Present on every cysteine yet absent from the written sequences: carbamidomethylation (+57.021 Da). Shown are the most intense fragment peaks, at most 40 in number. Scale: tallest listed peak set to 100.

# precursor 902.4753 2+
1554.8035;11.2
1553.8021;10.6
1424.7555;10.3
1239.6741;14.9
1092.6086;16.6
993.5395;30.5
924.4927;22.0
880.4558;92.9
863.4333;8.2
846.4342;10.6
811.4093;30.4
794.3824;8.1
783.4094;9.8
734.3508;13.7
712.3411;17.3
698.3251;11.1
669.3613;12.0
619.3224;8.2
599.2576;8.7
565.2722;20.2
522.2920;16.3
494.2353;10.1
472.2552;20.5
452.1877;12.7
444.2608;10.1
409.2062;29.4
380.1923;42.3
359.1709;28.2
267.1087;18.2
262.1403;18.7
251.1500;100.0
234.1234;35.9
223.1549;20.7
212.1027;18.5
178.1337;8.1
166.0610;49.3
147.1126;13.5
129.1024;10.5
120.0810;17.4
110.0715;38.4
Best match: IHENAFVLPNFLFDK - near certain, 99%
Mods: none; Chemical formula: C87H126N20O22; Precursor error: +0.3 ppm; Intensity explained: 85%; Source protein: Polyamine aminopropyltransferase (speE, A0AAI8MMQ6); Neutral mass: 1802.936 Da; Order not fixed by the main ion series: I1-H2
Assignments:
1554.8035;11.2 <y13+i>
1553.8021;10.6 <y13>
1424.7555;10.3 <y12>
1239.6741;14.9 <y10>
1092.6086;16.6 <y9>
993.5395;30.5 <y8>
924.4927;22.0 <b8>
880.4558;92.9 <y7>
863.4333;8.2 <y7-NH3>
846.4342;10.6 <none>
811.4093;30.4 <b7>
794.3824;8.1 <b7-NH3>
783.4094;9.8 <y6>
734.3508;13.7 <PNFLFD internal>
712.3411;17.3 <b6>
698.3251;11.1 <none>
669.3613;12.0 <y5>
619.3224;8.2 <PNFLF internal>
599.2576;8.7 <none>
565.2722;20.2 <b5>
522.2920;16.3 <y4>
494.2353;10.1 <b4>
472.2552;20.5 <LPNF internal>
452.1877;12.7 <HENA internal>
444.2608;10.1 <none>
409.2062;29.4 <y3>
380.1923;42.3 <b3>
359.1709;28.2 <PNF internal>
267.1087;18.2 <HE internal>
262.1403;18.7 <y2>
251.1500;100.0 <b2>
234.1234;35.9 <none>
223.1549;20.7 <a2>
212.1027;18.5 <PN internal>
178.1337;8.1 <none>
166.0610;49.3 <none>
147.1126;13.5 <y1>
129.1024;10.5 <y1-H2O>
120.0810;17.4 <imm. F>
110.0715;38.4 <imm. H>

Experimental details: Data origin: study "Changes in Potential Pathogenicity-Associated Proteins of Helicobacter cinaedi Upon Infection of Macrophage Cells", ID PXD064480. Organism of origin: Helicobacter cinaedi CCUG 18818 = ATCC BAA-847. Experimental condition: strain: ATCC BAA-847. Peptides were produced with trypsin as the protease. Acquisition instrument: Q Exactive HF.